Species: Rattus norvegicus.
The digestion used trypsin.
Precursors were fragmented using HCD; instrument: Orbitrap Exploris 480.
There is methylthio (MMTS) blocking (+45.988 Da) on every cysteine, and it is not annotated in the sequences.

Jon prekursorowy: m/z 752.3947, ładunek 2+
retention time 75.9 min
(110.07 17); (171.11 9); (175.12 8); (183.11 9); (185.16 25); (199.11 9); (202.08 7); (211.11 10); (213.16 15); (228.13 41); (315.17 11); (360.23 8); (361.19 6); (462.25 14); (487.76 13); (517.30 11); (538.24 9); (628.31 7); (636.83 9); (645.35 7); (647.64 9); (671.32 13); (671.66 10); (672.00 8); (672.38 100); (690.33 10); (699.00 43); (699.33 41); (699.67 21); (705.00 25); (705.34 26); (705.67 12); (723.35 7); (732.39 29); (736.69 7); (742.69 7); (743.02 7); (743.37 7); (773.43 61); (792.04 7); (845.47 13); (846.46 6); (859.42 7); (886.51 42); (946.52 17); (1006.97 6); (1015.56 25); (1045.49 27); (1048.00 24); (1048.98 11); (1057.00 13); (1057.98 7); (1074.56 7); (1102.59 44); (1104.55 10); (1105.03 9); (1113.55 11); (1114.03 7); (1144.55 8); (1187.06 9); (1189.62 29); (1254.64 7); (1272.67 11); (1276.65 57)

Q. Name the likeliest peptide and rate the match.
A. LNSSSELTPITWR (prob. 99%)

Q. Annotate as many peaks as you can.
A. {"175.12": "y1", "361.19": "y2", "462.25": "y3", "672.38": "y5", "773.43": "y6", "886.51": "y7", "1015.56": "y8", "1102.59": "y9", "1189.62": "y10", "1276.65": "y11", "228.13": "b2", "315.17": "b3", "211.11": "b2-NH3", "171.11": "int. TP-CO", "199.11": "int. TP", "202.08": "int. NS"}

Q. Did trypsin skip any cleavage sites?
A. The peptide contains none.

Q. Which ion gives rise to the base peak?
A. It is y5 at m/z 672.38: the last 5 residues (PITWR), charge 1+.

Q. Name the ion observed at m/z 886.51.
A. The annotation at m/z 886.51 is y7, which stands for the last 7 residues (LTPITWR), charge 1+.

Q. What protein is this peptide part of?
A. Glycine cleavage system P protein (Gldc, D4A5Q9), residues 566 to 578.